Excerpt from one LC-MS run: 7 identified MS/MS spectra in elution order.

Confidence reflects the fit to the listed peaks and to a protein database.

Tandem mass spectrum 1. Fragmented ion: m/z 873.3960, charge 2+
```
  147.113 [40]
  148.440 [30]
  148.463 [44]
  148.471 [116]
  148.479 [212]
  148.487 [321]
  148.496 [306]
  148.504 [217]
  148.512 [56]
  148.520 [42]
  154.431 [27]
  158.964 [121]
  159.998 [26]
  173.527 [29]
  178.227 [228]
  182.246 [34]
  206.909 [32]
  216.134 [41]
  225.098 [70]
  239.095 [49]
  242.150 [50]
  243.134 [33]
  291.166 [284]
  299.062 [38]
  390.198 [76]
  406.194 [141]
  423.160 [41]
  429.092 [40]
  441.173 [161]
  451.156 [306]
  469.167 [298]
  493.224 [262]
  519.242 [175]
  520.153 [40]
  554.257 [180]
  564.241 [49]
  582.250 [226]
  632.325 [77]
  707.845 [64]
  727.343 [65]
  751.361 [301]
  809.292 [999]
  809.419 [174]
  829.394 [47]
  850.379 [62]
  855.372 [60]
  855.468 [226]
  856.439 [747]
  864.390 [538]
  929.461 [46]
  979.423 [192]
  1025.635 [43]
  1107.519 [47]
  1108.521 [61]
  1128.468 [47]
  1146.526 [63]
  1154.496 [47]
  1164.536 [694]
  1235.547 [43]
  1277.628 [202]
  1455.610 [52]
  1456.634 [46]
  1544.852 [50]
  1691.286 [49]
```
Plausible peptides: {"EDSHIGKEEEVSDGSK": "firm, 99%"}
Bond coverage: 12 of 15
Species: Mus musculus
Stretches of unproven order: E1-D2, G14-S15
Peak assignments: y(1) = 147.113 | y(3) = 291.166 | y(4) = 406.194 | y(5) = 493.224 | y(8) = 850.379 | y(9) = 979.423 | y(10) = 1107.519 | y(10)(2+) = 554.257 | y(11) = 1164.536 | y(12) = 1277.628 | y(13)(2+) = 707.845 | y(14)(2+) = 751.361 | b(4) = 469.167 | b(5) = 582.250 | b(10) = 1154.496 | b(13) = 1455.610 | y(2)-18 = 216.134 | y(11)-18 = 1146.526 | b(4)-18 = 451.156 | b(5)-18 = 564.241 | b(11)-18 = 1235.547 | a(4) = 441.173 | parent-18(2+) = 864.390 | internal SH = 225.098 | y(10) 13C = 1108.521

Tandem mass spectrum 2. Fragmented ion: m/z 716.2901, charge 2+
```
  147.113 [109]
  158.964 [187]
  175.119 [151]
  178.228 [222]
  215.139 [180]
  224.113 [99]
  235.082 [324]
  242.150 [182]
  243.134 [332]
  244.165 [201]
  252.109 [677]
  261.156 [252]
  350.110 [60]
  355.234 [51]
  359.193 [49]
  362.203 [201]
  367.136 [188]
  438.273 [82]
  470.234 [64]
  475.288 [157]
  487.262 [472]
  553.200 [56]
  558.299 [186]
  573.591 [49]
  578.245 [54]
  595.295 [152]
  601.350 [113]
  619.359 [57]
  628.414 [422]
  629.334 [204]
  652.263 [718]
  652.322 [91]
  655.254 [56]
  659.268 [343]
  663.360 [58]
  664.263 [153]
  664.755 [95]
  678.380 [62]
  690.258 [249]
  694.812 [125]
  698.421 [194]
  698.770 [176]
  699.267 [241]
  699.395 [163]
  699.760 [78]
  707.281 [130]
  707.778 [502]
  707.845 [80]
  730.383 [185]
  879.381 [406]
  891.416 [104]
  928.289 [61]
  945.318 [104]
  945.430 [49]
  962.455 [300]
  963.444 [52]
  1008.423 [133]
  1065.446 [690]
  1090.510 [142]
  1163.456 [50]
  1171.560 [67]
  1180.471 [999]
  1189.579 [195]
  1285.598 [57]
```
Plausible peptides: {"NHDGEC[+45.9877]TAAPTNR": "firm, 99%"}
Bond coverage: 10 of 12
Species: Mus musculus
Stretches of unproven order: P10-N12
Peak assignments: y(1) = 175.119 | y(4) = 487.262 | y(5) = 558.299 | y(6) = 629.334 | y(7) = 730.383 | y(8) = 879.381 | y(9) = 1008.423 | y(10) = 1065.446 | y(11) = 1180.471 | y(12)(2+) = 659.268 | b(2) = 252.109 | b(3) = 367.136 | b(5) = 553.200 | b(9) = 945.318 | y(4)-17 = 470.234 | b(2)-17 = 235.082 | b(3)-17 = 350.110 | b(9)-17 = 928.289 | a(2) = 224.113 | parent-18(2+) = 707.281 | parent-17(2+) = 707.778

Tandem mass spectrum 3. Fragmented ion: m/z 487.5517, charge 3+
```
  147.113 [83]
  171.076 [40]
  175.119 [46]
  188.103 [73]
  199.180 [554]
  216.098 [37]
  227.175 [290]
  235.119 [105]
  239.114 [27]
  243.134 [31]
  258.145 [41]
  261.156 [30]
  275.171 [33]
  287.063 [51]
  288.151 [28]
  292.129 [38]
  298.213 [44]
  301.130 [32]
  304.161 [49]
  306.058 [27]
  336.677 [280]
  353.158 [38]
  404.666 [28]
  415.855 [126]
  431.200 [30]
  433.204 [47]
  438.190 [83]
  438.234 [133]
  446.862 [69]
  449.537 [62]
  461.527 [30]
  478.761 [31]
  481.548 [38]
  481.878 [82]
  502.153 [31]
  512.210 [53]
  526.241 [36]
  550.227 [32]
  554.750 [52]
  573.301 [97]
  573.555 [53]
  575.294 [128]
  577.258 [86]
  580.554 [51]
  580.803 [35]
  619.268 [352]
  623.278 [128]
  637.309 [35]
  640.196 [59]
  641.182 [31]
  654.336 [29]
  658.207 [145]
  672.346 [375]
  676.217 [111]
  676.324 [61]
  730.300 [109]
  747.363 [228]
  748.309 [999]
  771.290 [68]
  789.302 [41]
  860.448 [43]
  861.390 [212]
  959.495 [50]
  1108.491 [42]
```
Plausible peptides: {"NTHC[+45.9877]SSLPHYQK": "firm, 99%"}
Bond coverage: 10 of 11
Species: Mus musculus
Stretches of unproven order: none
Peak assignments: y(1) = 147.113 | y(2) = 275.171 | y(3) = 438.234 | y(4) = 575.294 | y(4)(2+) = 288.151 | y(5) = 672.346 | y(5)(2+) = 336.677 | y(8) = 959.495 | y(9) = 1108.491 | y(9)(2+) = 554.750 | y(10)(2+) = 623.278 | y(10)(3+) = 415.855 | y(11)(3+) = 449.537 | b(2) = 216.098 | b(3) = 353.158 | b(4) = 502.153 | b(6) = 676.217 | b(7) = 789.302 | b(9)(2+) = 512.210 | y(2)-17 = 258.145 | b(6)-18 = 658.207 | b(7)-18 = 771.290 | a(2) = 188.103 | parent-18(3+) = 481.548 | parent-17(3+) = 481.878 | internal PHYQ = 526.241
Likely also present: LLEGEEER, charge 2, m/z 487.74; its peaks: y(1) = 175.119 | b(2) = 227.175 | y(2) = 304.161 | y(3) = 433.204 | y(5) = 619.268 | y(6) = 748.309 | y(7) = 861.390

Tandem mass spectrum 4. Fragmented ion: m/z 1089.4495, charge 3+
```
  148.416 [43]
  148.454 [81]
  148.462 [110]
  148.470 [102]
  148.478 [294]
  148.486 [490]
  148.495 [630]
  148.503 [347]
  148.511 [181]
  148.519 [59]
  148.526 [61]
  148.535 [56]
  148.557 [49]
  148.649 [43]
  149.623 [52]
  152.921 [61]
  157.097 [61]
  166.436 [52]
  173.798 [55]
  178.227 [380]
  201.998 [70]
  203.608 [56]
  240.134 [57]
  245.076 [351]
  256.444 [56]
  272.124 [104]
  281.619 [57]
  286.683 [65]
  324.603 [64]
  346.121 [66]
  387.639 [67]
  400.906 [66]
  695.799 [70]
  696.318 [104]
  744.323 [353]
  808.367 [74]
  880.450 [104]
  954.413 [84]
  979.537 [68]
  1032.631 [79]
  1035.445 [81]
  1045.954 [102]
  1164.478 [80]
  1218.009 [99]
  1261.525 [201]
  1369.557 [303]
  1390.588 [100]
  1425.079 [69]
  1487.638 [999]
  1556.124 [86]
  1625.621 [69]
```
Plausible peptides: {"GVDEQSESSEESEEEKPPEEDKEEEEEK": "good, 90%"}
Bond coverage: 9 of 27
Species: Mus musculus
Stretches of unproven order: G1-V2, E4-Q5, S6-E7, S9-E15, P18-E20, D21-K28
Peak assignments: y(8) = 1035.445 | y(11) = 1390.588 | y(11)(2+) = 695.799 | y(12) = 1487.638 | y(12)(2+) = 744.323 | y(13)(2+) = 808.367 | y(20)(2+) = 1218.009 | y(21)(2+) = 1261.525 | y(23)(2+) = 1369.557 | b(2) = 157.097 | b(3) = 272.124 | y(24)-17(2+) = 1425.079 | internal SEE = 346.121 | internal PPEEDK = 696.318

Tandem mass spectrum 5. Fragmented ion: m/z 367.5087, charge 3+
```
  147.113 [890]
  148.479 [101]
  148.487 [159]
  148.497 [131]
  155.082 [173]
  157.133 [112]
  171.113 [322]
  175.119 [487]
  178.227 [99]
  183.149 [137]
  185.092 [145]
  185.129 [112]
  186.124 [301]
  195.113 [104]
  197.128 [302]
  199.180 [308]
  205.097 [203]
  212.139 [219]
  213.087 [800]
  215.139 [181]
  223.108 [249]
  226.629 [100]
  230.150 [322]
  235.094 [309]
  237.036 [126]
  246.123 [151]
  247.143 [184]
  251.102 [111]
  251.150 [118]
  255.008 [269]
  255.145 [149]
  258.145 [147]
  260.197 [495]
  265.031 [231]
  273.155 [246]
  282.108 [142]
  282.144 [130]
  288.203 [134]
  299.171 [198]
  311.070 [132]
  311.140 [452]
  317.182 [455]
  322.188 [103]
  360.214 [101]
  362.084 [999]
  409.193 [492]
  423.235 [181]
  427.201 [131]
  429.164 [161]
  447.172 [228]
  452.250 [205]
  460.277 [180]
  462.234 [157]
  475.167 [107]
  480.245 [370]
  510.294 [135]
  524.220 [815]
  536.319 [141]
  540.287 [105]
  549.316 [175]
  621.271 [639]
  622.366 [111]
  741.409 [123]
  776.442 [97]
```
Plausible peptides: {"KTSYPDC[+45.9877]IK": "firm, 99%"}
Bond coverage: 7 of 8
Stretches of unproven order: K1-T2
Peak assignments: y(1) = 147.113 | y(2) = 260.197 | y(3) = 409.193 | y(4) = 524.220 | y(5) = 621.271 | y(5)(2+) = 311.140 | b(2) = 230.150 | b(3) = 317.182 | b(4) = 480.245 | b(2)-18 = 212.139 | b(3)-18 = 299.171 | b(4)-18 = 462.234 | a(4) = 452.250 | internal PDC[+45.9877] = 362.084 | internal PDC[+45.9877]I = 475.167

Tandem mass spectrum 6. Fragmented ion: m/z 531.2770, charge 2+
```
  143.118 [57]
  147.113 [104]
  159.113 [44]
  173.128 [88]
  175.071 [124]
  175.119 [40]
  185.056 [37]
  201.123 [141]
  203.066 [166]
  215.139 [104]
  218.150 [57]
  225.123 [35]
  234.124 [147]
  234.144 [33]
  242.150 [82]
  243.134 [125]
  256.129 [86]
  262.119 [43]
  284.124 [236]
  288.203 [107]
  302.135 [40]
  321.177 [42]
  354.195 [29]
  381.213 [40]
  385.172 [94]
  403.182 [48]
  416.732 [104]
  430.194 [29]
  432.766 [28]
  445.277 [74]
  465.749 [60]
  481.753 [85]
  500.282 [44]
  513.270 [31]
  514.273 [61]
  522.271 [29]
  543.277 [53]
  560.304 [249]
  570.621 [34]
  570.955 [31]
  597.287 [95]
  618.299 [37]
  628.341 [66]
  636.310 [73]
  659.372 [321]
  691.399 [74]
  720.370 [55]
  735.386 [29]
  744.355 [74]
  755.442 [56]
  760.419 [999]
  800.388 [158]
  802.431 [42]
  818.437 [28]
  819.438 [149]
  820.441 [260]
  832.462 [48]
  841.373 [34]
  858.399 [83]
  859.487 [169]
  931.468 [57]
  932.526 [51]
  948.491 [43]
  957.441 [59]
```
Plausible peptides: {"DSVTVDNLAK": "firm, 99%"}
Bond coverage: 7 of 9
Species: Mus musculus
Stretches of unproven order: D1-S2, N7-L8
Peak assignments: y(1) = 147.113 | y(2) = 218.150 | y(4) = 445.277 | y(5) = 560.304 | y(6) = 659.372 | y(7) = 760.419 | y(8) = 859.487 | b(2) = 203.066 | b(3) = 302.135 | b(4) = 403.182 | y(2)-17 = 201.123 | y(5)-17 = 543.277 | b(2)-18 = 185.056 | b(3)-18 = 284.124 | b(4)-18 = 385.172 | a(2) = 175.071 | parent-18(2+) = 522.271 | internal TVDN = 430.194

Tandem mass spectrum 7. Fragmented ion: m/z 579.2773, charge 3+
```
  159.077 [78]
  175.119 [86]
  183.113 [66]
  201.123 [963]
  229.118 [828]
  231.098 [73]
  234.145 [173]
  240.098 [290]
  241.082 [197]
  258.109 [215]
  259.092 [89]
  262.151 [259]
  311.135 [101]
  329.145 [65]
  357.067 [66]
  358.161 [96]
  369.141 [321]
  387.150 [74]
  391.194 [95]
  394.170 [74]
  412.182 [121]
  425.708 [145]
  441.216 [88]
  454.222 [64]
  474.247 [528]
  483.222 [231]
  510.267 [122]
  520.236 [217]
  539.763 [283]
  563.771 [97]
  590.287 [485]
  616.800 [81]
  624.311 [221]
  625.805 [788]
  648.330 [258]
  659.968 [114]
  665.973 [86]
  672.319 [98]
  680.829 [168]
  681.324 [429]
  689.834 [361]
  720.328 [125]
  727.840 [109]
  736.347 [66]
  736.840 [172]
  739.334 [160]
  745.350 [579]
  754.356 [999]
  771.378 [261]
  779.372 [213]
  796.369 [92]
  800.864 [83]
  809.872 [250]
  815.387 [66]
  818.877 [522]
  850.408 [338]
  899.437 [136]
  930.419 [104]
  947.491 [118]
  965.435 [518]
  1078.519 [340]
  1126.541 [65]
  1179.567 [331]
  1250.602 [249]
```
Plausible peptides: {"VEEQATLDAMKEESR": "firm, 99%"}
Bond coverage: 14 of 14
Species: Mus musculus
Stretches of unproven order: none
Peak assignments: y(1) = 175.119 | y(2) = 262.151 | y(3) = 391.194 | y(4) = 520.236 | y(5) = 648.330 | y(6) = 779.372 | y(7) = 850.408 | y(7)(2+) = 425.708 | y(8) = 965.435 | y(8)(2+) = 483.222 | y(9) = 1078.519 | y(9)(2+) = 539.763 | y(10) = 1179.567 | y(10)(2+) = 590.287 | y(11) = 1250.602 | y(11)(2+) = 625.805 | y(12)(2+) = 689.834 | y(13)(2+) = 754.356 | y(14)(2+) = 818.877 | b(2) = 229.118 | b(3) = 358.161 | y(11)-18(2+) = 616.800 | y(12)-18(2+) = 680.829 | y(12)-17(2+) = 681.324 | y(13)-18(2+) = 745.350 | y(14)-18(2+) = 809.872 | a(2) = 201.123 | internal EE-28 = 231.098 | internal EQ-18 = 240.098 | internal EE-18 = 241.082 | internal EQ = 258.109 | internal EE = 259.092 | internal EQA-18 = 311.135 | internal EQA = 329.145 | internal EEQ-18 = 369.141 | internal EEQ = 387.150

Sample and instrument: Species: Mus musculus. Sample details: strain: TSGFP trophoblast stem cell line; material: trophoblast stem cells; genotype: Tbl1x-3xFlag overexpression; treatment: PD0325901; dose: 3 µM; extract: anti-FLAG co-immunoprecipitation of nuclear extract, on-bead digest; method: Orbitrap Fusion Lumos. Digestion: trypsin. The spectra were recorded with HCD fragmentation.